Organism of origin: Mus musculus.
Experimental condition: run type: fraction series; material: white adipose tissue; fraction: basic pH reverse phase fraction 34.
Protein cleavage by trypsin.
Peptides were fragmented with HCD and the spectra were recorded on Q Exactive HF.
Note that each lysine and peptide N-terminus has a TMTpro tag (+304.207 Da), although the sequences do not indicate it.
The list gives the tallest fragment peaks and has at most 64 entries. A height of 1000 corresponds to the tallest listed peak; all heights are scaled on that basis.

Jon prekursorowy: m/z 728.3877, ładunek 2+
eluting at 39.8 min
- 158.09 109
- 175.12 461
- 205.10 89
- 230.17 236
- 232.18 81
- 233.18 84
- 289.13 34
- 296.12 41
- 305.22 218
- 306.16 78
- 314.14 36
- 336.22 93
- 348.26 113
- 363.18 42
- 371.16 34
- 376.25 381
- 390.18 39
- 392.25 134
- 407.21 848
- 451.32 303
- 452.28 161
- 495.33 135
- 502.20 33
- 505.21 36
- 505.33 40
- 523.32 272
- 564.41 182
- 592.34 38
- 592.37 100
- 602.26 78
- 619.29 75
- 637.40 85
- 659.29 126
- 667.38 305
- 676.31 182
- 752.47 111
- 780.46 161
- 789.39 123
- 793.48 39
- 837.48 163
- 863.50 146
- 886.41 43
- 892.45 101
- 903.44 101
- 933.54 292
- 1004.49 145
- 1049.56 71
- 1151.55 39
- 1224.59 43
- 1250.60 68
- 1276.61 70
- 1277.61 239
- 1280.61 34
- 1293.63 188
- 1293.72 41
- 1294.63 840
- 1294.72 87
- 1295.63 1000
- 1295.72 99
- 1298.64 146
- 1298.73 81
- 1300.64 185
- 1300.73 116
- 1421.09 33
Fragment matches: 175.12 is y1, 306.16 is y2, 407.21 is y3, 619.29 is y5, 676.31 is y6, 789.39 is y7, 903.44 is y8, 1004.49 is y9, 452.28 is b1, 667.38 is b3, 780.46 is b4, 837.48 is b5, 1049.56 is b7, 158.09 is y1-NH3, 289.13 is y2-NH3, 390.18 is y3-NH3, 505.21 is y4-NH3, 602.26 is y5-NH3, 659.29 is y6-NH3, 886.41 is y8-NH3, 752.47 is a4, 296.12 is int PDT-H2O, 314.14 is int PDT, 371.16 is int GPDT, 305.22 is tag ion
Hits:
1. FTNIGPDTMR, probability 0.99
Modifications: only the fixed ones | Monoisotopic mass: 1454.7512 Da | Mass error: +6.6 ppm | Share of listed intensity explained: 37% | Organism: Mus musculus